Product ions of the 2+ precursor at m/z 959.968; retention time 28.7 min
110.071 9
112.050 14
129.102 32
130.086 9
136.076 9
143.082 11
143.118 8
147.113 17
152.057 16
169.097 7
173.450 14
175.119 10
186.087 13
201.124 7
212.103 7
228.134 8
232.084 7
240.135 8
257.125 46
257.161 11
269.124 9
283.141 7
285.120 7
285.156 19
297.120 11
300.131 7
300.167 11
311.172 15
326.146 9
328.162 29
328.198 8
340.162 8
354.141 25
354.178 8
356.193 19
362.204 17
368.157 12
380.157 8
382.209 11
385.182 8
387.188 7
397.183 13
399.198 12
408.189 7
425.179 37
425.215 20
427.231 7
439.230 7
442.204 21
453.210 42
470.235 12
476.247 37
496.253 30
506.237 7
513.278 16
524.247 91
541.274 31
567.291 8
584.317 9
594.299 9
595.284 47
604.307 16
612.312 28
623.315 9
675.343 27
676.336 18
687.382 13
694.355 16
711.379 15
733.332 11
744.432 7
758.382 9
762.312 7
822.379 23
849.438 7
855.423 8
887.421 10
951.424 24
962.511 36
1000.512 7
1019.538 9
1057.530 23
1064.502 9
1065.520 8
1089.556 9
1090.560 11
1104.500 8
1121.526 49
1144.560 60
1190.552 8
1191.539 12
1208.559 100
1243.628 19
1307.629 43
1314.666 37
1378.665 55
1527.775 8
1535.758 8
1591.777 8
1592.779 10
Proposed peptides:
  AANAGGVAVSGLEM[Oxidation]AQNSQK - secure, 99%
PTMs: oxidation on M14; Matched intensity: 67%; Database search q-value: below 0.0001; Stretches of unproven order: S18-Q19
Peak annotations:
129.10: y1-H2O
130.09: y1-NH3
143.08: b2
147.11: y1
186.09: internal-AN
228.13: internal-GVA
257.13: b3
257.16: y2-H2O
285.16: internal-AGGV
300.13: internal-NAGG
300.17: a4
328.16: b4
362.20: y3
368.16: b5-NH3
385.18: b5
387.19: internal-SGLE
425.18: b6-NH3
442.20: b6
476.25: y4
513.28: a7
524.25: b7-NH3
541.27: b7
584.32: a8
594.30: b8-H2O
595.28: b8-NH3
604.31: y5
612.31: b8
675.34: y6
694.36: b9-NH3
711.38: b9
758.38: y7-CH4SO
822.38: y7
887.42: y8-CH4SO
951.42: y8
1000.51: y9-CH4SO
1057.53: y10-CH4SO
1064.50: y9
1104.50: y10-NH3
1121.53: y10
1144.56: y11-CH4SO
1190.55: y11-H2O
1191.54: y11-NH3
1208.56: y11
1243.63: y12-CH4SO
1307.63: y12
1314.67: y13-CH4SO
1378.67: y13
1527.78: y16-CH4SO
1591.78: y16
1592.78: y16+i

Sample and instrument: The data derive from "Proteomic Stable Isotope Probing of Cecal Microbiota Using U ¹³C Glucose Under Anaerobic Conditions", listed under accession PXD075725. Recorded for this sample: organism: mouse cecal microbiota; treatment: 100% U-13C glucose labelling; medium: deoxygenated M9 medium with 0.3 g/L sodium thioglycolate; setting: anaerobic incubation. Digestion: trypsin. The instrument was Orbitrap Fusion Lumos, and the fragmentation method was HCD.